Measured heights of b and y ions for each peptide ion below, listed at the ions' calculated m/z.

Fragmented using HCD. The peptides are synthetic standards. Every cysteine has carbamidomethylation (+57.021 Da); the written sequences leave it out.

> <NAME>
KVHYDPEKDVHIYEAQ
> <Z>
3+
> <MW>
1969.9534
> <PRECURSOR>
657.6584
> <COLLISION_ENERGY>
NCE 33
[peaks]
147.076 ... 1000 = y1
218.114 ... 350 = y2
643.320 ... 340 = b5
674.836 ... 290 = b11++
365.230 ... 150 = b3
731.378 ... 140 = b12++
528.293 ... 70 = b4
877.431 ... 60 = b14++
556.772 ... 50 = b9++
812.910 ... 50 = b13++
912.949 ... 50 = b15++
228.171 ... 40 = b2
435.211 ... 40 = b7++
322.164 ... 30 = b5++
664.828 ... 30 = y11++
869.415 ... 30 = b7
1112.537 ... 30 = b9
347.156 ... 20 = y3
510.219 ... 20 = y4
740.373 ... 10 = b6
760.362 ... 10 = y6
1211.605 ... 10 = b10

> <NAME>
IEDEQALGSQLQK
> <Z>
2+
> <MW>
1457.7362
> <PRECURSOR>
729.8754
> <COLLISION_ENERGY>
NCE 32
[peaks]
660.367 ... 1000 = y6
773.452 ... 630 = y7
844.489 ... 600 = y8
243.134 ... 450 = b2
358.161 ... 320 = b3
1216.617 ... 320 = y11
388.255 ... 190 = y3
603.346 ... 180 = y5
275.171 ... 170 = y2
972.547 ... 160 = y9
686.299 ... 150 = b6
487.203 ... 130 = b4
147.113 ... 110 = y1
516.314 ... 110 = y4
1101.590 ... 90 = y10
943.437 ... 70 = b9
1345.659 ... 70 = y12
615.262 ... 60 = b5
799.383 ... 30 = b7
1071.495 ... 10 = b10

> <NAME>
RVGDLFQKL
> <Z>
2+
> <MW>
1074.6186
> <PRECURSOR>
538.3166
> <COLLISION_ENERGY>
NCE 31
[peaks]
816.436 ... 1000 = b7
688.378 ... 780 = b6
541.309 ... 560 = b5
428.225 ... 390 = b4
260.197 ... 330 = y2
132.102 ... 40 = y1
944.531 ... 40 = b8
344.692 ... 30 = b6++
648.408 ... 30 = y5
388.255 ... 20 = y3
535.324 ... 20 = y4
472.769 ... 10 = b8++

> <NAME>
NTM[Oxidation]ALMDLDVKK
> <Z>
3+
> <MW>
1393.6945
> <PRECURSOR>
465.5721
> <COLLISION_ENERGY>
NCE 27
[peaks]
717.414 ... 1000 = y6
489.303 ... 897 = y4
301.697 ... 577 = y5++
848.455 ... 577 = y7
590.309 ... 513 = y10++
602.387 ... 500 = y5
516.792 ... 487 = y9++
374.276 ... 410 = y3
424.731 ... 385 = y7++
434.170 ... 359 = b4
640.833 ... 308 = y11++
275.208 ... 295 = y2
147.113 ... 282 = y1
481.273 ... 269 = y8++
547.254 ... 269 = b5
216.098 ... 256 = b2
359.211 ... 205 = y6++
961.539 ... 192 = y8
363.133 ... 167 = b3
1032.576 ... 141 = y9
187.642 ... 128 = y3++
245.155 ... 64 = y4++
793.322 ... 64 = b7
624.802 ... 51 = b11++
678.295 ... 38 = b6

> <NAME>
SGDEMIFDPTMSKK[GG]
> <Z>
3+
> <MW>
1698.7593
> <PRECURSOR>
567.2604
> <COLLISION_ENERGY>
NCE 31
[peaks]
403.215 ... 1000 = y6++
805.424 ... 880 = y6
607.323 ... 570 = y4
520.171 ... 550 = b5
476.283 ... 490 = y3
708.371 ... 490 = y5
260.088 ... 440 = b3
261.156 ... 410 = y1
389.130 ... 300 = b4
920.451 ... 250 = y7
145.061 ... 230 = b2
1067.519 ... 190 = y8
460.729 ... 130 = y7++
895.350 ... 110 = b8
534.263 ... 70 = y8++
131.081 ... 50 = y1++

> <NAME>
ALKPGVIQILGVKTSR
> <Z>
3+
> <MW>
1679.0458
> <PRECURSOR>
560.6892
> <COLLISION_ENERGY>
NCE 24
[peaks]
684.422 ... 1000 = y13++
647.383 ... 60 = y6
748.470 ... 60 = y14++
760.468 ... 36 = y7
185.128 ... 24 = b2
313.223 ... 24 = b3
557.851 ... 24 = y10++
635.896 ... 24 = y12++
380.737 ... 12 = y7++
404.258 ... 12 = b8++
807.509 ... 12 = b8
920.593 ... 12 = b9

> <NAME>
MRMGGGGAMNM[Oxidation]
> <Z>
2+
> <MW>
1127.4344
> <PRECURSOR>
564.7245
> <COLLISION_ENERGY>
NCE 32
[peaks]
718.312 ... 1000 = b8
166.053 ... 730 = y1
849.353 ... 550 = b9
280.096 ... 480 = y2
963.396 ... 380 = b10
647.275 ... 210 = b7
288.149 ... 70 = b2
590.254 ... 70 = b6
359.660 ... 60 = b8++
411.137 ... 60 = y3
533.232 ... 50 = b5
476.211 ... 40 = b4
419.189 ... 20 = b3

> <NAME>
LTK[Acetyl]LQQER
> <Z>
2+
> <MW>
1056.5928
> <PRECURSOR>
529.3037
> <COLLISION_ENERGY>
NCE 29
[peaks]
673.363 ... 1000 = y5
843.468 ... 790 = y6
560.279 ... 680 = y4
422.238 ... 450 = y6++
472.762 ... 450 = y7++
432.220 ... 270 = y3
944.516 ... 260 = y7
385.245 ... 240 = b3
215.139 ... 230 = b2
175.119 ... 140 = y1
304.162 ... 110 = y2
498.329 ... 60 = b4

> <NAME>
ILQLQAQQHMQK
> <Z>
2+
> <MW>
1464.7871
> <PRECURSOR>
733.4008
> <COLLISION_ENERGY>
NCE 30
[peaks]
355.234 ... 1000 = b3
870.425 ... 900 = y7
1111.568 ... 900 = y9
998.484 ... 810 = y8
227.175 ... 460 = b2
676.859 ... 380 = y11++
1239.626 ... 370 = y10
543.271 ... 360 = y4
620.317 ... 310 = y10++
799.388 ... 280 = y6
556.287 ... 250 = y9++
406.212 ... 240 = y3
671.329 ... 230 = y5
147.113 ... 170 = y1
468.318 ... 170 = b4
275.171 ... 120 = y2
1060.590 ... 110 = b9
1319.689 ... 110 = b11
596.377 ... 60 = b5
667.414 ... 50 = b6
1191.630 ... 50 = b10

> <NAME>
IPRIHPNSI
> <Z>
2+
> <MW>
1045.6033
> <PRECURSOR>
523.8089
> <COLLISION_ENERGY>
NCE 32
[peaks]
617.388 ... 1000 = b5
430.230 ... 290 = y4
414.746 ... 270 = b7++
458.262 ... 160 = b8++
467.267 ... 150 = y8++
933.526 ... 100 = y8
367.245 ... 60 = b3
309.198 ... 40 = b5++
333.177 ... 40 = y3
828.484 ... 40 = b7
219.134 ... 30 = y2
357.724 ... 30 = b6++
480.329 ... 30 = b4
132.102 ... 20 = y1
836.474 ... 20 = y7

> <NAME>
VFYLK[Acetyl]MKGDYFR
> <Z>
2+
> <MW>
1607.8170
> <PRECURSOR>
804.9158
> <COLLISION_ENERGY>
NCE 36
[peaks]
916.435 ... 1000 = y7
247.144 ... 840 = b2
1086.540 ... 810 = y8
485.251 ... 730 = y3
785.394 ... 560 = y6
1199.624 ... 500 = y9
657.299 ... 430 = y5
1362.688 ... 360 = y10
410.207 ... 350 = b3
322.187 ... 340 = y2
175.119 ... 330 = y1
543.774 ... 240 = y8++
600.316 ... 210 = y9++
681.847 ... 190 = y10++
755.382 ... 90 = y11++
523.292 ... 30 = b4
693.397 ... 20 = b5
1509.756 ... 20 = y11

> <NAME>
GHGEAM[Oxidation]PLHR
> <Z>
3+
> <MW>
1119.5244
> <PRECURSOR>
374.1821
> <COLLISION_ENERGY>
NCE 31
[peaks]
522.315 ... 1000 = y4
452.189 ... 630 = b5
312.178 ... 460 = y2
175.119 ... 430 = y1
195.088 ... 390 = b2
425.262 ... 260 = y3
599.224 ... 140 = b6
261.661 ... 130 = y4++
381.152 ... 90 = b4
156.593 ... 80 = y2++
252.109 ... 70 = b3
300.116 ... 60 = b6++